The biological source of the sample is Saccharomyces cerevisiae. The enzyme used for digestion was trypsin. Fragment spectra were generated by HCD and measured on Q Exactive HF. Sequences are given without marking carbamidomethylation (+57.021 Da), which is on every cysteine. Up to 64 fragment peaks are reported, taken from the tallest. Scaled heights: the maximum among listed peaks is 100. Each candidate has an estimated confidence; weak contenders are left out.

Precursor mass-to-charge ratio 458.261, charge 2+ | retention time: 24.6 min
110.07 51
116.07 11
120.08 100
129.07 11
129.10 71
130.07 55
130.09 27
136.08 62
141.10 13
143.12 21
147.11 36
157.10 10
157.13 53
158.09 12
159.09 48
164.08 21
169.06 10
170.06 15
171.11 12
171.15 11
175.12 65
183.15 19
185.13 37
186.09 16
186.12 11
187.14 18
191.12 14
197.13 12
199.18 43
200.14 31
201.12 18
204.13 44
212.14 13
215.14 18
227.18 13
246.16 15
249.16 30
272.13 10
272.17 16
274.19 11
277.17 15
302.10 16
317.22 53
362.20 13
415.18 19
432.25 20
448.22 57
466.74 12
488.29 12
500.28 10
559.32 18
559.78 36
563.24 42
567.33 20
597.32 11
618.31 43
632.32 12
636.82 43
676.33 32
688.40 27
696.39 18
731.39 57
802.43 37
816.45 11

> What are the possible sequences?
IALGEDIGK [0.99]

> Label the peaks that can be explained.
m/z 129.10: y1-18
m/z 130.09: y1-17
m/z 147.11: y1
m/z 157.13: a2
m/z 185.13: b2
m/z 186.12: y2-18
m/z 204.13: y2
m/z 302.10: int(GED)
m/z 317.22: y3
m/z 415.18: int(LGED)
m/z 432.25: y4
m/z 618.31: y6
m/z 731.39: y7
m/z 802.43: y8

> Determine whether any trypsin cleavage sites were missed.
None present.

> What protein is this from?
26S proteasome regulatory subunit RPN1 (RPN1, P38764), residues 746 to 754.

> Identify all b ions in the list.
b2.

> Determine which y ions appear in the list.
y1, y2, y3, y4, y6, y7 and y8.